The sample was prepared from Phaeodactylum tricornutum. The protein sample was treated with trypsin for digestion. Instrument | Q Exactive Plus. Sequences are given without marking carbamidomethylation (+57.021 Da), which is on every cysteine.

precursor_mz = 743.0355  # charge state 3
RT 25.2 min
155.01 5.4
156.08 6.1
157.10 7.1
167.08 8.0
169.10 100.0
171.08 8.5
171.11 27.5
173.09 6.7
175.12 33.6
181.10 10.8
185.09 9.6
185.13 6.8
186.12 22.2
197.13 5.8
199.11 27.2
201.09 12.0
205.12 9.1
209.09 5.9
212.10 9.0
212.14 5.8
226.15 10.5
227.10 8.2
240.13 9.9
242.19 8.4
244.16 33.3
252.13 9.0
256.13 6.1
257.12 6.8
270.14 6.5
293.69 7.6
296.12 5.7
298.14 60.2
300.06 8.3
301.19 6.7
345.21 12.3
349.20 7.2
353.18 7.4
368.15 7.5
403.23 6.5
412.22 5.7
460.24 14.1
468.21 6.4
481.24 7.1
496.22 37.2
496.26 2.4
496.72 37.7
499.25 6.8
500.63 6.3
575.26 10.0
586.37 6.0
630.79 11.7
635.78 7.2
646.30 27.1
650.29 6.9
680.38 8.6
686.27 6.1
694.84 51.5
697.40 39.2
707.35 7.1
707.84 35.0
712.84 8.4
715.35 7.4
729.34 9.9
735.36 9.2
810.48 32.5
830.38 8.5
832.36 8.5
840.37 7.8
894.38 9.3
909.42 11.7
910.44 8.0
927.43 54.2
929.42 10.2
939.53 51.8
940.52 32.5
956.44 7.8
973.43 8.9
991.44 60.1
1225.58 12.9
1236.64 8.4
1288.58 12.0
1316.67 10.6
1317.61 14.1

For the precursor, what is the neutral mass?
Result 2226.085 Da; calc: (m/z − 1.00728) × 3.

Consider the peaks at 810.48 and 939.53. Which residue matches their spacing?
The interval measures 129.05 and matches glutamate (E), residue mass 129.04.

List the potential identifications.
KLAQQQIEPAEPTM(ox)ADDTPK, 0.99

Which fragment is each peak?
EPA internal: 298.14
y(9): 991.44
y(9)-64: 927.43
b(8): 939.53
b(6): 697.40
y(9)^2 13C: 496.72
y(9)^2: 496.22
y(2): 244.16
b(7): 810.48
y(6): 646.30
y(4): 460.24
y(3): 345.21
y(12): 1288.58
b(12)-17: 1316.67
y(2)-18: 226.15
y(5): 575.26
y(7)-64: 729.34
y(8): 894.38
y(9)-18: 973.43
b(6)-17: 680.38
y(8)-64: 830.38
b(11): 1236.64
b(2): 242.19
y(12)-18^2: 635.78
b(6)^2: 349.20
QQIE internal: 499.25
b(4)-18^2: 212.14

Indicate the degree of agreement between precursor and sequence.
Referenced to the computed m/z of 743.0352, the error is +0.4 ppm.

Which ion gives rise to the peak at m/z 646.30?
The peak at m/z 646.30 is y(6): the last 6 residues (ADDTPK), charge 1+.

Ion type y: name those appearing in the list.
y2, y3, y4, y5, y6, y8, y9 and y12.